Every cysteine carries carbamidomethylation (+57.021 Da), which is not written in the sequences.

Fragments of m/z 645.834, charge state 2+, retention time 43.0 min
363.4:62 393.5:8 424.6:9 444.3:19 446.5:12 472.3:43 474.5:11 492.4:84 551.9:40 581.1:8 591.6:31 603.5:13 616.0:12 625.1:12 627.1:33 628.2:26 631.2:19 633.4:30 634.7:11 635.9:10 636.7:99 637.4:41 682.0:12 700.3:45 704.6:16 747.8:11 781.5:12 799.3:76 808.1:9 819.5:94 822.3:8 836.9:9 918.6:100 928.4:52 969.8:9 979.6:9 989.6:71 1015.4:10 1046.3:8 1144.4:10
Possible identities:
* GMLAVDLVESEK (secure, 99%)
Formula: C55H95N13O20S; Explained intensity: 71%; Bonds covered: 9 of 11; Observed mass: 1289.653 Da; Order not fixed by the main ion series: G1-M2, E11-K12
Interpreted peaks: 363.4 [y3+], 444.3 [a5+], 472.3 [b5+], 492.4 [y4+], 551.9 [y10++], 591.6 [y5+], 636.7 [parent-H2O++], 700.3 [b7+], 704.6 [y6+], 781.5 [b8-H2O+], 799.3 [b8+], 819.5 [y7+], 918.6 [y8+], 928.4 [b9+], 989.6 [y9+], 1015.4 [b10+]

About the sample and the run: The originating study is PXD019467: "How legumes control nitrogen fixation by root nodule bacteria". The sample is from Rhizobium johnstonii 3841. The protease used was trypsin. Recorded with CID fragmentation (instrument: LTQ Orbitrap). Fragments were measured at unit resolution, so match them within 0.5 m/z.